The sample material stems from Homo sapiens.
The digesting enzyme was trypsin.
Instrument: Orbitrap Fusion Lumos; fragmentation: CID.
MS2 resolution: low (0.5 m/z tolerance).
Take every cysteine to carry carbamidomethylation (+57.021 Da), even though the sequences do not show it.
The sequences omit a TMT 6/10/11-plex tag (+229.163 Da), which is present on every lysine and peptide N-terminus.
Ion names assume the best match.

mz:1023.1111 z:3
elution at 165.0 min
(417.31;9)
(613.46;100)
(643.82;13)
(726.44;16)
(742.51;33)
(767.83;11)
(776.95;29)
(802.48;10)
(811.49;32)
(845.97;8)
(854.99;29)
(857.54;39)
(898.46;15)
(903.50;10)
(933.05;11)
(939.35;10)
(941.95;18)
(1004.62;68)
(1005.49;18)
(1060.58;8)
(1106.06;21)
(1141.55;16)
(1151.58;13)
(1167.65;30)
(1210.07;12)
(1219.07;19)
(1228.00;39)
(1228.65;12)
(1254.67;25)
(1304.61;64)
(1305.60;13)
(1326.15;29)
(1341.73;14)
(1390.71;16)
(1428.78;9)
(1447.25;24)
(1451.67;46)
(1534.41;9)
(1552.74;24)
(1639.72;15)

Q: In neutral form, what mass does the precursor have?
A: The neutral mass is 3066.311 Da, from (m/z − 1.00728) × 3.

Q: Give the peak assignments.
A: y(3) +ELR (417.31), y(5) +PV (613.46), y(6) +E (742.51), y(7) +D (857.54), y(8) +F (1004.62), y(9) +Y (1167.65), y(10) +S (1254.67), y(11) +S (1341.73), y(12) +S (1428.78), b(6) (939.35), b(8) +DS (1141.55), b(9) +Y (1304.61), b(10) +F (1451.67), b(10)²⁺ (726.44), b(11) +T (1552.74), b(11)²⁺ (776.95), b(12) +S (1639.72), b(17)²⁺ (1106.06), b(19)²⁺ +DE (1228.00), b(21)²⁺ +PV (1326.15), b(22)²⁺ +E (1390.71), b(23)²⁺ +L (1447.25), b(12)-H2O²⁺ (811.49), b(13)-H2O²⁺ (854.99), b(14)-H2O²⁺ (898.46), b(15)-H2O²⁺ (941.95), b(19)-H2O²⁺ (1219.07), y(8) M+1 (1005.49), b(9) M+1 (1305.60)

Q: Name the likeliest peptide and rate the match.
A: YNDDSDDSYFTSSSSYFDEPVELR
Confidence: confident

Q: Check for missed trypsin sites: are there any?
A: There are none.

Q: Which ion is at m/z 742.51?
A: The ion observed at m/z 742.51 is y(6). It represents the last 6 residues (EPVELR), charge 1+.